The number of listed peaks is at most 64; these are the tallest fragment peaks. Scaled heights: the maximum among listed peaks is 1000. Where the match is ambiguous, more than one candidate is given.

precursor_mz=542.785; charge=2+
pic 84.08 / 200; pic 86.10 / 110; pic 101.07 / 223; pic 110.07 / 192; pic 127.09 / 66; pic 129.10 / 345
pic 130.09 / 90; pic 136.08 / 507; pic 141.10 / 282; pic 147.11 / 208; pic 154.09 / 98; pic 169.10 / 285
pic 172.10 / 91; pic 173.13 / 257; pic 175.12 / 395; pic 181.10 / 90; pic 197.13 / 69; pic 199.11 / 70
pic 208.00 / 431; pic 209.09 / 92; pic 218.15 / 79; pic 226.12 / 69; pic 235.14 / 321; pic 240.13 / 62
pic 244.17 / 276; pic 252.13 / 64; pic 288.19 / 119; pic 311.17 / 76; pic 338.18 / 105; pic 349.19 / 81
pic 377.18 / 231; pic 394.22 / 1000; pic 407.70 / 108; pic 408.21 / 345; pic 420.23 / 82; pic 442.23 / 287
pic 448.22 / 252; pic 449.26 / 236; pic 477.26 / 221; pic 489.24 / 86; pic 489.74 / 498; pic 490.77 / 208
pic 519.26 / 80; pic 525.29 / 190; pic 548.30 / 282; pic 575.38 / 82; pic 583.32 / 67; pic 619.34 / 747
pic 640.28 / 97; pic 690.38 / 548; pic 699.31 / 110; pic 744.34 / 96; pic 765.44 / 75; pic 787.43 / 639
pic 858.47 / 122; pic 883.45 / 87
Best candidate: EPAPAAASTAAK
Confidence: 99%
Not ruled out: -
Elemental formula: C46H77N13O17
Theoretical neutral mass: 1083.5560 Da
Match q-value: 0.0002
From protein: ABC transport system ATP-binding protein (RAM_42340, A0A9R0UDJ1)
Position in protein: 500-511
Residues whose order the peaks leave open: E1-P2, S8-A10
Assignments: 394.22 (y9^2), 619.34 (y7), 787.43 (y9), 690.38 (y8), 129.10 (y1-H2O), 548.30 (y6), 448.22 (b5-H2O), 377.18 (b4-H2O), 477.26 (y5), 147.11 (y1), 84.08 (imm. K-NH3), 858.47 (y10), 209.09 (b2-H2O), 130.09 (y1-NH3), 519.26 (b6-H2O), 218.15 (y2), 311.17 (int. APAA), 199.11 (a2), 240.13 (int. APA)

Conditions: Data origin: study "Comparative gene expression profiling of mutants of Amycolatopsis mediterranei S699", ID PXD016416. Sample source (organism): Amycolatopsis mediterranei S699. Sample conditions: material: cells. Proteins were cut into peptides with trypsin. Tandem mass spectra were obtained on Q Exactive.